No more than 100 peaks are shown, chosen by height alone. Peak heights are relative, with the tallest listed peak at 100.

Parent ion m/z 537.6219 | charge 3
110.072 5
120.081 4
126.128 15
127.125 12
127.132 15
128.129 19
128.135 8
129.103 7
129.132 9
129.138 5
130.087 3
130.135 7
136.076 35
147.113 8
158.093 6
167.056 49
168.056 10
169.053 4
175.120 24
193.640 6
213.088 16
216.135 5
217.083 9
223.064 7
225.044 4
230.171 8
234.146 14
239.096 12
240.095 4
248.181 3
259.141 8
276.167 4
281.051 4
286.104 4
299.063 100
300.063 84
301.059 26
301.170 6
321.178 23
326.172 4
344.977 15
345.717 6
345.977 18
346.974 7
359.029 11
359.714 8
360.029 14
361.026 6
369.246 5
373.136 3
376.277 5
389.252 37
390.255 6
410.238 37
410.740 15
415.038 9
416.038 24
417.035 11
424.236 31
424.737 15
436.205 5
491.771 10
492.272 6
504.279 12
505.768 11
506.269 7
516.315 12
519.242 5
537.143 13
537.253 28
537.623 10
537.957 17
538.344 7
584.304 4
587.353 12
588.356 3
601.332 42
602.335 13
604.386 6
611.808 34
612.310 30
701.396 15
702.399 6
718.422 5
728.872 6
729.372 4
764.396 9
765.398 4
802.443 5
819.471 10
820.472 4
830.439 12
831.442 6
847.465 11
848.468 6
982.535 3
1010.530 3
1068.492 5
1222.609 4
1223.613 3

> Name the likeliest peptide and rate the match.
{"[TMT6plex]-RFANEYPN[Deamidated]ITR": 0.99}

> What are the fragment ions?
175.120 [y1], 276.167 [y2], 389.252 [y3], 504.279 [y4], 601.332 [y5], 301.170 [y5^2], 764.396 [y6], 193.640 [b1^2], 718.422 [b4], 359.714 [b4^2], 847.465 [b5], 424.236 [b5^2], 1010.530 [b6], 505.768 [b6^2], 1222.609 [b8], 611.808 [b8^2], 158.093 [y1-17], 259.141 [y2-17], 584.304 [y5-17], 516.315 [b2-17], 587.353 [b3-17], 701.396 [b4-17], 830.439 [b5-17], 819.471 [a5], 982.535 [a6], 537.623 [precursor^3], 326.172 [PN[Deamidated]I internal], 120.081 [F immonium], 136.076 [Y immonium], 230.171 [intact tag], 126.128 [reporter], 127.125 [reporter], 127.132 [reporter], 128.129 [reporter], 128.135 [reporter], 129.132 [reporter], 129.138 [reporter], 130.135 [reporter], 390.255 [y3 13C], 424.737 [b5^2 13C], 506.269 [b6^2 13C], 537.957 [precursor^3 13C], 588.356 [b3-17 13C], 602.335 [y5 13C], 612.310 [b8^2 13C], 702.399 [b4-17 13C], 765.398 [y6 13C], 820.472 [a5 13C], 831.442 [b5-17 13C], 848.468 [b5 13C], 1223.613 [b8 13C]

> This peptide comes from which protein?
Carboxypeptidase D (Cpd, O89001), residues 514 to 524.